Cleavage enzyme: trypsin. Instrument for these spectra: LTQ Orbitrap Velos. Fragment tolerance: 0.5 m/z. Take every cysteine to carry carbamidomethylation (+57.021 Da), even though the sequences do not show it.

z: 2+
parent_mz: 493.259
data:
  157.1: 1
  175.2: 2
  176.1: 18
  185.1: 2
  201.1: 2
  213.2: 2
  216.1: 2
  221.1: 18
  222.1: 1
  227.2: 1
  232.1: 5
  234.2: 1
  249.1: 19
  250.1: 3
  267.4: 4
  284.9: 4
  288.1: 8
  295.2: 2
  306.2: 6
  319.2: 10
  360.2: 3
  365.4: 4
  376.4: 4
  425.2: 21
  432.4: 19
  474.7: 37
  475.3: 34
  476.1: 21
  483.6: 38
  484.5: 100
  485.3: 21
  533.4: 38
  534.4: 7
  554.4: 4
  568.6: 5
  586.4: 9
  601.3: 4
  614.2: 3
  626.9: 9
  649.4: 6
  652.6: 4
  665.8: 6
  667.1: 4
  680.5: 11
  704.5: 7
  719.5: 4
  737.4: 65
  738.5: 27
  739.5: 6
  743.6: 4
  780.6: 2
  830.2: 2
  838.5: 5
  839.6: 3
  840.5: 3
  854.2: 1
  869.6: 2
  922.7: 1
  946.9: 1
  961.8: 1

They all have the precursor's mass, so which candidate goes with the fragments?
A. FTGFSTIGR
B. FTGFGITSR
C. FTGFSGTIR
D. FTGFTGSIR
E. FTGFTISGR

It's E: FTGFTISGR.

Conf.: high
Fragment annotation: p-H2O++ at 484.5, y7 at 737.4, y5 at 533.4, y7 isotope at 738.5, a4 at 425.2, b2 at 249.1, y4 at 432.4, a2 at 221.1, y6 at 680.5, y3 at 319.2, b3-H2O at 288.1, y5 isotope at 534.4, b3 at 306.2, b6-H2O at 649.4, y2 at 232.1, y8 at 838.5, b5 at 554.4, y7-H2O at 719.5, y8 isotope at 839.6, y1 at 175.2